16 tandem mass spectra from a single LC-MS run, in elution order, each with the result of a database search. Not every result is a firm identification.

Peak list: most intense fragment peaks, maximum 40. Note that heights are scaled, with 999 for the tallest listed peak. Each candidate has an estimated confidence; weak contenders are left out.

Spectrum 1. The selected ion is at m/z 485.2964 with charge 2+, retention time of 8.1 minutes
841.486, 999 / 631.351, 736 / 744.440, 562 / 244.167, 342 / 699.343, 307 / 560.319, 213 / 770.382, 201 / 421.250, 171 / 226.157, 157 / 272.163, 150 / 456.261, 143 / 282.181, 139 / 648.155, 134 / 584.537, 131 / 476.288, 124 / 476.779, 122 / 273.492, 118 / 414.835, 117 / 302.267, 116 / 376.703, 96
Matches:
1. KPLAAK[+72.0211]NR, probable
Cleavages seen: 4 of 7
Source protein: Ras suppressor protein 1 (RSU1, Q15404)
Peak identities:
841.486, 999 y7 / 631.351, 736 y5 / 744.440, 562 y6 / 244.167, 342 int. AK[+72.0211]-28 / 699.343, 307 unassigned / 560.319, 213 y4 / 770.382, 201 unassigned / 421.250, 171 y7(2+) / 226.157, 157 b2 / 272.163, 150 int. AK[+72.0211] / 456.261, 143 unassigned / 282.181, 139 int. PLA / 648.155, 134 unassigned / 584.537, 131 unassigned / 476.288, 124 p-18(2+) / 476.779, 122 p-17(2+) / 273.492, 118 unassigned / 414.835, 117 unassigned / 302.267, 116 unassigned / 376.703, 96 unassigned

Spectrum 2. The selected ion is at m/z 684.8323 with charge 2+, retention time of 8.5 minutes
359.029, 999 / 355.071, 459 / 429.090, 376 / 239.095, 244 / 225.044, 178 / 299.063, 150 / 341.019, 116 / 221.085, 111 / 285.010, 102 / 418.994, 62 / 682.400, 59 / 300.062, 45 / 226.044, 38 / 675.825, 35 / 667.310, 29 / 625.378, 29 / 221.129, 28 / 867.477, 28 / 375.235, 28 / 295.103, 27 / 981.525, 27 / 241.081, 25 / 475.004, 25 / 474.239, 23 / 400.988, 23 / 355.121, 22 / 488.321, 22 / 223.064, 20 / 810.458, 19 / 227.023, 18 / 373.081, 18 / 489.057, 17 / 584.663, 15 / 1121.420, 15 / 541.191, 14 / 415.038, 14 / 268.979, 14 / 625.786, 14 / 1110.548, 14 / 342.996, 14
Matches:
1. EEENGQGHLK[+72.0211]R, outside chance
Peak identities:
359.029, 999 unassigned / 355.071, 459 unassigned / 429.090, 376 unassigned / 239.095, 244 unassigned / 225.044, 178 unassigned / 299.063, 150 unassigned / 341.019, 116 unassigned / 221.085, 111 unassigned / 285.010, 102 unassigned / 418.994, 62 unassigned / 682.400, 59 y5 / 300.062, 45 unassigned / 226.044, 38 unassigned / 675.825, 35 p-18(2+) / 667.310, 29 unassigned / 625.378, 29 y4 / 221.129, 28 unassigned / 867.477, 28 y7 / 375.235, 28 y2 / 295.103, 27 unassigned / 981.525, 27 y8 / 241.081, 25 b2-18 / 475.004, 25 unassigned / 474.239, 23 unassigned / 400.988, 23 unassigned / 355.121, 22 unassigned / 488.321, 22 y3 / 223.064, 20 unassigned / 810.458, 19 y6 / 227.023, 18 unassigned / 373.081, 18 unassigned / 489.057, 17 unassigned / 584.663, 15 unassigned / 1121.420, 15 unassigned / 541.191, 14 b5-18 / 415.038, 14 unassigned / 268.979, 14 unassigned / 625.786, 14 unassigned / 1110.548, 14 unassigned / 342.996, 14 unassigned

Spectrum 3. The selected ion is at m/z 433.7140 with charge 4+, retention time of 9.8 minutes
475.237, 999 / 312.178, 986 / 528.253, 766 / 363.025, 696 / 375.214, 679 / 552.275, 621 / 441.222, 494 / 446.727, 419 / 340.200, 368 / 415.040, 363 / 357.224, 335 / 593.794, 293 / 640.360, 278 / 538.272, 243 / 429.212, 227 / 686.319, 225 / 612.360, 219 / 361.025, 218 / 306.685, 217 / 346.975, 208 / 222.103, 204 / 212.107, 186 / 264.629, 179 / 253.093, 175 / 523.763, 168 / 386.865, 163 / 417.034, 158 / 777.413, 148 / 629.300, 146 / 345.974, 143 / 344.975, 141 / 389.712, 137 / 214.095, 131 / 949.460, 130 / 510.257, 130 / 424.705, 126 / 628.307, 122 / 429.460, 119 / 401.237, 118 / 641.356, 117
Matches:
1. K[+72.0211]RPWHDGPGTSEHR, probable
Cleavages seen: 10 of 13
Source protein: pre-mRNA 3' end processing protein WDR33 (WDR33, Q9C0J8)
Peak identities:
475.237, 999 b7(2+) / 312.178, 986 y2 / 528.253, 766 y4 / 363.025, 696 unassigned / 375.214, 679 unassigned / 552.275, 621 b9(2+) / 441.222, 494 y3 / 446.727, 419 b6(2+) / 340.200, 368 b2-17 / 415.040, 363 unassigned / 357.224, 335 b2 / 593.794, 293 b10-18(2+) / 640.360, 278 b4 / 538.272, 243 unassigned / 429.212, 227 p-18(4+) / 686.319, 225 y6 / 612.360, 219 a4 / 361.025, 218 unassigned / 306.685, 217 unassigned / 346.975, 208 unassigned / 222.103, 204 unassigned / 212.107, 186 y3-18(2+) / 264.629, 179 y4(2+) / 253.093, 175 int. HD / 523.763, 168 b8(2+) / 386.865, 163 unassigned / 417.034, 158 unassigned / 777.413, 148 b5 / 629.300, 146 y5 / 345.974, 143 unassigned / 344.975, 141 unassigned / 389.712, 137 unassigned / 214.095, 131 unassigned / 949.460, 130 b7 / 510.257, 130 unassigned / 424.705, 126 unassigned / 628.307, 122 unassigned / 429.460, 119 p-17(4+) / 401.237, 118 unassigned / 641.356, 117 unassigned

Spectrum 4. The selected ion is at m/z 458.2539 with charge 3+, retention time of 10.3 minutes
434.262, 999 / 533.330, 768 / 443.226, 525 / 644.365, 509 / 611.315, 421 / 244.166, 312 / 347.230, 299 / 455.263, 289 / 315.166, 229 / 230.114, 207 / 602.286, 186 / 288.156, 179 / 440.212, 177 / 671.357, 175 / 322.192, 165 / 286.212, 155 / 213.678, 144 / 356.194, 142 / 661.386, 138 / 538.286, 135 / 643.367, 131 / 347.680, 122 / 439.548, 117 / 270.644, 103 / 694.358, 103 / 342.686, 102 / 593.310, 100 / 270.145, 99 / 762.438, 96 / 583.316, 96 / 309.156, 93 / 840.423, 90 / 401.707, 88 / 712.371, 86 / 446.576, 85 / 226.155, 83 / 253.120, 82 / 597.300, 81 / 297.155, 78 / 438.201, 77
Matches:
1. KQEGPATQVSK[+72.0211]K, probable
2. KQEGPATQVSKK[+72.0211], outside chance
Cleavages seen: 7 of 11
Source protein: Treacle protein (TCOF1, Q13428)
Peak identities (top candidate):
434.262, 999 y3 / 533.330, 768 y4 / 443.226, 525 b4 / 644.365, 509 y5-17 / 611.315, 421 b6 / 244.166, 312 unassigned / 347.230, 299 y2 / 455.263, 289 unassigned / 315.166, 229 int. QVS / 230.114, 207 int. TQ / 602.286, 186 unassigned / 288.156, 179 int. SK[+72.0211] / 440.212, 177 unassigned / 671.357, 175 unassigned / 322.192, 165 y5-18(2+) / 286.212, 155 unassigned / 213.678, 144 unassigned / 356.194, 142 unassigned / 661.386, 138 y5 / 538.286, 135 unassigned / 643.367, 131 unassigned / 347.680, 122 b7-18(2+) / 439.548, 117 unassigned / 270.644, 103 b5(2+) / 694.358, 103 b7-18 / 342.686, 102 unassigned / 593.310, 100 b6-18 / 270.145, 99 int. PAT / 762.438, 96 y6 / 583.316, 96 unassigned / 309.156, 93 unassigned / 840.423, 90 b8 / 401.707, 88 unassigned / 712.371, 86 b7 / 446.576, 85 unassigned / 226.155, 83 unassigned / 253.120, 82 unassigned / 597.300, 81 unassigned / 297.155, 78 b6-18(2+) / 438.201, 77 unassigned

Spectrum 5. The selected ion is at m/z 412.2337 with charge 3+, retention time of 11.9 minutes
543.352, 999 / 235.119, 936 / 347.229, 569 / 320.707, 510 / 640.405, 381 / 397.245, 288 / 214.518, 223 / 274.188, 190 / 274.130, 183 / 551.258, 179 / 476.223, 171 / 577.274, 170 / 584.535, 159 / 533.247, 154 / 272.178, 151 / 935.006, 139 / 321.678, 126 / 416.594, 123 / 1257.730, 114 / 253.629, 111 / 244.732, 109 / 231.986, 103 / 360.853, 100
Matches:
1. HPTGTTPPVK[+72.0211]K, outside chance
Peak identities:
543.352, 999 y4 / 235.119, 936 b2 / 347.229, 569 y2 / 320.707, 510 y5(2+) / 640.405, 381 y5 / 397.245, 288 int. PVK[+72.0211] / 214.518, 223 unassigned / 274.188, 190 unassigned / 274.130, 183 unassigned / 551.258, 179 unassigned / 476.223, 171 b5-18 / 577.274, 170 b6-18 / 584.535, 159 unassigned / 533.247, 154 unassigned / 272.178, 151 y4(2+) / 935.006, 139 unassigned / 321.678, 126 unassigned / 416.594, 123 unassigned / 1257.730, 114 unassigned / 253.629, 111 unassigned / 244.732, 109 unassigned / 231.986, 103 unassigned / 360.853, 100 unassigned

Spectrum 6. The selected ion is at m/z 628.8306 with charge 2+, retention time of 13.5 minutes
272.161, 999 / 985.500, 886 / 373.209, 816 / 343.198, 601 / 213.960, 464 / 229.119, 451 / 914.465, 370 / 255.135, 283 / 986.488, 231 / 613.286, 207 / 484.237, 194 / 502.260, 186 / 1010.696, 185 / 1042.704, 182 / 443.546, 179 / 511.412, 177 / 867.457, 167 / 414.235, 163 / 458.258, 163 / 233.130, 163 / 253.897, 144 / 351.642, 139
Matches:
1. AK[+72.0211]AANVQEPEK, probable
Cleavages seen: 5 of 10
Source protein: Ribosomal RNA processing protein 1 homolog A (RRP1, P56182)
Peak identities:
272.161, 999 b2 / 985.500, 886 y9 / 373.209, 816 y3 / 343.198, 601 b3 / 213.960, 464 unassigned / 229.119, 451 unassigned / 914.465, 370 y8 / 255.135, 283 b2-17 / 986.488, 231 unassigned / 613.286, 207 y5-17 / 484.237, 194 y4-18 / 502.260, 186 y4 / 1010.696, 185 unassigned / 1042.704, 182 unassigned / 443.546, 179 unassigned / 511.412, 177 unassigned / 867.457, 167 unassigned / 414.235, 163 b4 / 458.258, 163 unassigned / 233.130, 163 unassigned / 253.897, 144 unassigned / 351.642, 139 unassigned

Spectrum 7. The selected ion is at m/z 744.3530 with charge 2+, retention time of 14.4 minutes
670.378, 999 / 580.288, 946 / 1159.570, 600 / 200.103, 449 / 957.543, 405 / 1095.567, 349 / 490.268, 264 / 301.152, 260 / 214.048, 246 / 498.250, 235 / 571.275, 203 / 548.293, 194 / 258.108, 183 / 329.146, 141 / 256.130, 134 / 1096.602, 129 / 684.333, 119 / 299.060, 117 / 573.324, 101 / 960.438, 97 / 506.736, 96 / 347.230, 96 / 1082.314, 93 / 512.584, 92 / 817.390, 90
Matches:
1. AAGEPGTSM[+15.9949]PPEK[+72.0211]K, outside chance
Peak identities:
670.378, 999 y5 / 580.288, 946 y10(2+) / 1159.570, 600 y10 / 200.103, 449 b3 / 957.543, 405 unassigned / 1095.567, 349 y10-64 / 490.268, 264 unassigned / 301.152, 260 a4 / 214.048, 246 unassigned / 498.250, 235 unassigned / 571.275, 203 unassigned / 548.293, 194 unassigned / 258.108, 183 int. AGE / 329.146, 141 b4 / 256.130, 134 int. PGT / 1096.602, 129 unassigned / 684.333, 119 unassigned / 299.060, 117 unassigned / 573.324, 101 y4 / 960.438, 97 unassigned / 506.736, 96 unassigned / 347.230, 96 y2 / 1082.314, 93 unassigned / 512.584, 92 unassigned / 817.390, 90 unassigned

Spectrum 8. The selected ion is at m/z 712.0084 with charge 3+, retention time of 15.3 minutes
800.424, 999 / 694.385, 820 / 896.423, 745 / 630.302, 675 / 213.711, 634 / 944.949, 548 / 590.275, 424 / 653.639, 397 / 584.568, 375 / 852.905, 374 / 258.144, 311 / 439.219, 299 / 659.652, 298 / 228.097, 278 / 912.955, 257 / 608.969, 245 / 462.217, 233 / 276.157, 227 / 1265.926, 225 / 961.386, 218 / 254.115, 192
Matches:
1. ASSPSGK[+72.0211]M[+15.9949]GGEEKPIGAGEEK, outside chance
2. ASSPSGKM[+15.9949]GGEEK[+72.0211]PIGAGEEK, outside chance
Peak identities (top candidate):
800.424, 999 y8 / 694.385, 820 unassigned / 896.423, 745 y17(2+) / 630.302, 675 y18(3+) / 213.711, 634 unassigned / 944.949, 548 y18(2+) / 590.275, 424 y6 / 653.639, 397 unassigned / 584.568, 375 unassigned / 852.905, 374 y16(2+) / 258.144, 311 y2-18 / 439.219, 299 unassigned / 659.652, 298 unassigned / 228.097, 278 b3-18 / 912.955, 257 y18-64(2+) / 608.969, 245 unassigned / 462.217, 233 y4 / 276.157, 227 y2 / 1265.926, 225 unassigned / 961.386, 218 unassigned / 254.115, 192 unassigned

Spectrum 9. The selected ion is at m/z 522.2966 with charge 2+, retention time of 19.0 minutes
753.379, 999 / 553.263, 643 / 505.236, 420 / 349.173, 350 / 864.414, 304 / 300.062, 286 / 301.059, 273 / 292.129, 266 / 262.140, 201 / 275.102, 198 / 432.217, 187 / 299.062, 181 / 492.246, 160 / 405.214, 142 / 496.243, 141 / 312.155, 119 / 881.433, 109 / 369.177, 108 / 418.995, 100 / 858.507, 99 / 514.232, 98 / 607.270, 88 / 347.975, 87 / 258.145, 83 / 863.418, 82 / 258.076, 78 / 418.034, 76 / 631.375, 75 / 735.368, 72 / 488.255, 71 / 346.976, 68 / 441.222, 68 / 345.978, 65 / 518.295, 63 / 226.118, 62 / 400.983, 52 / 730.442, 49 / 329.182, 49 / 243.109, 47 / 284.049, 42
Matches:
1. NAGAVIGK[+72.0211]GGK, outside chance
2. NAGAVIGKGGK[+72.0211], outside chance
Peak identities (top candidate):
753.379, 999 unassigned / 553.263, 643 unassigned / 505.236, 420 unassigned / 349.173, 350 unassigned / 864.414, 304 unassigned / 300.062, 286 unassigned / 301.059, 273 unassigned / 292.129, 266 unassigned / 262.140, 201 unassigned / 275.102, 198 unassigned / 432.217, 187 unassigned / 299.062, 181 unassigned / 492.246, 160 unassigned / 405.214, 142 unassigned / 496.243, 141 unassigned / 312.155, 119 unassigned / 881.433, 109 unassigned / 369.177, 108 unassigned / 418.995, 100 unassigned / 858.507, 99 y9 / 514.232, 98 unassigned / 607.270, 88 unassigned / 347.975, 87 unassigned / 258.145, 83 unassigned / 863.418, 82 unassigned / 258.076, 78 unassigned / 418.034, 76 unassigned / 631.375, 75 y6 / 735.368, 72 unassigned / 488.255, 71 unassigned / 346.976, 68 unassigned / 441.222, 68 unassigned / 345.978, 65 unassigned / 518.295, 63 y5 / 226.118, 62 unassigned / 400.983, 52 unassigned / 730.442, 49 y7 / 329.182, 49 unassigned / 243.109, 47 b3 / 284.049, 42 unassigned

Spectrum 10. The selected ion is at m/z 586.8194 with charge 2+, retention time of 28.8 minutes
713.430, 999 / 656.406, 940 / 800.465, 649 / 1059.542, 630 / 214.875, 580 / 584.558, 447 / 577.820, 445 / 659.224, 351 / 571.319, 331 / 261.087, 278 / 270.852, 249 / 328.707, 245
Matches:
1. LGDSSGPALK[+72.0211]R, uncertain
Peak identities:
713.430, 999 y6 / 656.406, 940 y5 / 800.465, 649 y7 / 1059.542, 630 y10 / 214.875, 580 unassigned / 584.558, 447 unassigned / 577.820, 445 p-18(2+) / 659.224, 351 unassigned / 571.319, 331 unassigned / 261.087, 278 unassigned / 270.852, 249 unassigned / 328.707, 245 y5(2+)

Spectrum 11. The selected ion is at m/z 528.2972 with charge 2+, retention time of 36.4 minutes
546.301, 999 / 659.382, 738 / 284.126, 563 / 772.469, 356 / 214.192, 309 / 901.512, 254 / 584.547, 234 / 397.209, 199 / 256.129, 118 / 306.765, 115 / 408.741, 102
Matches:
1. GPELLGK[+72.0211]NR, probable
Cleavages seen: 4 of 8
Peak identities:
546.301, 999 y4 / 659.382, 738 y5 / 284.126, 563 b3 / 772.469, 356 y6 / 214.192, 309 unassigned / 901.512, 254 y7 / 584.547, 234 unassigned / 397.209, 199 b4 / 256.129, 118 a3 / 306.765, 115 unassigned / 408.741, 102 unassigned

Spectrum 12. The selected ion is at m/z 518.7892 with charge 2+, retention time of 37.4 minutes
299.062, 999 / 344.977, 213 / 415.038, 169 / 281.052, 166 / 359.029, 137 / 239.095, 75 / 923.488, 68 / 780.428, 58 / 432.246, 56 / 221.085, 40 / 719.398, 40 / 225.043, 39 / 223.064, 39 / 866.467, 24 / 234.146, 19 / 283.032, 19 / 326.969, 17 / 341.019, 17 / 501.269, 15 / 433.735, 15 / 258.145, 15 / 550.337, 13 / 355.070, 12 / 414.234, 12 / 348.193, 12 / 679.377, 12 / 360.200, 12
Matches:
1. LGFK[+72.0211]SPTSK, uncertain
Peak identities:
299.062, 999 unassigned / 344.977, 213 unassigned / 415.038, 169 unassigned / 281.052, 166 unassigned / 359.029, 137 unassigned / 239.095, 75 unassigned / 923.488, 68 y8 / 780.428, 58 unassigned / 432.246, 56 y4 / 221.085, 40 unassigned / 719.398, 40 y6 / 225.043, 39 unassigned / 223.064, 39 unassigned / 866.467, 24 y7 / 234.146, 19 y2 / 283.032, 19 unassigned / 326.969, 17 unassigned / 341.019, 17 unassigned / 501.269, 15 b4-17 / 433.735, 15 y7(2+) / 258.145, 15 unassigned / 550.337, 13 unassigned / 355.070, 12 unassigned / 414.234, 12 y4-18 / 348.193, 12 unassigned / 679.377, 12 unassigned / 360.200, 12 y6(2+)

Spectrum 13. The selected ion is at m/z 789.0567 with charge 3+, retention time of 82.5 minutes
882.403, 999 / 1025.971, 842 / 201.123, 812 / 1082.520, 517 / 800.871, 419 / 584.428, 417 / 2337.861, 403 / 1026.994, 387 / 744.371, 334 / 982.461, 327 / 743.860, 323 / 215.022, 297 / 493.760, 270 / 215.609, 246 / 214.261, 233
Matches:
1. SILSK[+72.0211]YDEELEGERPHSFR at M+1, uncertain
Peak identities:
882.403, 999 y14(2+) / 1025.971, 842 y16(2+) / 201.123, 812 b2 / 1082.520, 517 y17(2+) / 800.871, 419 y13(2+) / 584.428, 417 unassigned / 2337.861, 403 unassigned / 1026.994, 387 unassigned / 744.371, 334 unassigned / 982.461, 327 y15(2+) / 743.860, 323 unassigned / 215.022, 297 unassigned / 493.760, 270 unassigned / 215.609, 246 unassigned / 214.261, 233 unassigned

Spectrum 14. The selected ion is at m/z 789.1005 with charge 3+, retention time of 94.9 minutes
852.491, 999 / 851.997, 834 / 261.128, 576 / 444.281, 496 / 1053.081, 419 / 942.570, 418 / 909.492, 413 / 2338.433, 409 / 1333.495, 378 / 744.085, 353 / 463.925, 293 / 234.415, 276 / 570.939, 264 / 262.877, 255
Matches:
1. LM[+15.9949]STVDPK[+72.0211]LNHVAAGLVSPSLK, uncertain
Peak identities:
852.491, 999 y16(2+) isotope / 851.997, 834 y16(2+) / 261.128, 576 b2 / 444.281, 496 y4 / 1053.081, 419 y20(2+) / 942.570, 418 y10 / 909.492, 413 y17(2+) / 2338.433, 409 unassigned / 1333.495, 378 unassigned / 744.085, 353 unassigned / 463.925, 293 unassigned / 234.415, 276 unassigned / 570.939, 264 unassigned / 262.877, 255 unassigned

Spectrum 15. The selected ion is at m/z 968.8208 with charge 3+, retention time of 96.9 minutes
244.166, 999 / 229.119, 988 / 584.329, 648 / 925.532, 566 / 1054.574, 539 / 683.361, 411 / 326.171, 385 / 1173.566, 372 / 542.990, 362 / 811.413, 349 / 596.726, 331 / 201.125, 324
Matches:
1. VEAPSLDVHM[+15.9949]DSPDINIEGPDVK[+72.0211]IPK at M+1, uncertain
Peak identities:
244.166, 999 y2 / 229.119, 988 b2 / 584.329, 648 y10(2+) / 925.532, 566 y8 / 1054.574, 539 y9 / 683.361, 411 unassigned / 326.171, 385 int. PDI / 1173.566, 372 unassigned / 542.990, 362 unassigned / 811.413, 349 b8 / 596.726, 331 unassigned / 201.125, 324 a2

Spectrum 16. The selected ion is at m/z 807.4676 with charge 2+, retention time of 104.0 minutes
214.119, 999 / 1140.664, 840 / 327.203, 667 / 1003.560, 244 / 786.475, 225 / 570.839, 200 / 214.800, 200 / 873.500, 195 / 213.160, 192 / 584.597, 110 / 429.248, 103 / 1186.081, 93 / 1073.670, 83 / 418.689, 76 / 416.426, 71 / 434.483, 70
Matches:
1. VNLFPGLSPSALK[+72.0211]AK, outside chance
Peak identities:
214.119, 999 b2 / 1140.664, 840 y11 / 327.203, 667 b3 / 1003.560, 244 unassigned / 786.475, 225 y7 / 570.839, 200 y11(2+) / 214.800, 200 unassigned / 873.500, 195 y8 / 213.160, 192 unassigned / 584.597, 110 unassigned / 429.248, 103 unassigned / 1186.081, 93 unassigned / 1073.670, 83 unassigned / 418.689, 76 unassigned / 416.426, 71 unassigned / 434.483, 70 unassigned

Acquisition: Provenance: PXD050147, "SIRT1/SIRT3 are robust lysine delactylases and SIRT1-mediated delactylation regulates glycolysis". The biological source of the sample is Homo sapiens. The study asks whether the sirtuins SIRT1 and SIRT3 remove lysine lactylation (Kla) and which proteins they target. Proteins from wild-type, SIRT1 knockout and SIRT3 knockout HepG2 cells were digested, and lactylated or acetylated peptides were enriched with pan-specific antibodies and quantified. Proteolysis: trypsin. Note that the data were acquired on Q Exactive HF with HCD fragmentation.